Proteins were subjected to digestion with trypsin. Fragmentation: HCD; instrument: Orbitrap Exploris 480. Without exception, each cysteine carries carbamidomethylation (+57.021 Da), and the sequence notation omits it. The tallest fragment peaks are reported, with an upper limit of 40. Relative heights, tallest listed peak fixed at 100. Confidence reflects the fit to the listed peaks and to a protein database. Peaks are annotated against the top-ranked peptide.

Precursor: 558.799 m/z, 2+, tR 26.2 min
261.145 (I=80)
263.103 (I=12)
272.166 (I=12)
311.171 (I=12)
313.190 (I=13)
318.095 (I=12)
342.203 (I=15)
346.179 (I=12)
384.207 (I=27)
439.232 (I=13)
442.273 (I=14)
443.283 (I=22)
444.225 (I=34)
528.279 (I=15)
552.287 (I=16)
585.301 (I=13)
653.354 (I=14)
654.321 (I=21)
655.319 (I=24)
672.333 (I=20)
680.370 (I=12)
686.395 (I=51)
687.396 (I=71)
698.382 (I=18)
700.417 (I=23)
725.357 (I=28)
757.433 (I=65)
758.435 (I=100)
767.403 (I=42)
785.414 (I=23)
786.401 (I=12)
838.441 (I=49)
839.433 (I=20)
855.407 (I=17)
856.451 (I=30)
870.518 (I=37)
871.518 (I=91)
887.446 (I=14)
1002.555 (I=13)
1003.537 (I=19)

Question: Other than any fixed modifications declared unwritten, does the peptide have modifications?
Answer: No, none to report.

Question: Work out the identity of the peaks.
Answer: 261.145 [y2] | 313.190 [b4] | 528.279 [b6] | 585.301 [b7] | 680.370 [b8-H2O] | 698.382 [b8] | 767.403 [b9-H2O] | 785.414 [b9] | 786.401 [y8-H2O] | 838.441 [b10-H2O] | 839.433 [b10-NH3] | 856.451 [b10]

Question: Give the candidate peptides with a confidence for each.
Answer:
1) ALGASQGLSALE (99%)

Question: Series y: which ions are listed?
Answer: y2.

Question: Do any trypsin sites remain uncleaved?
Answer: None present.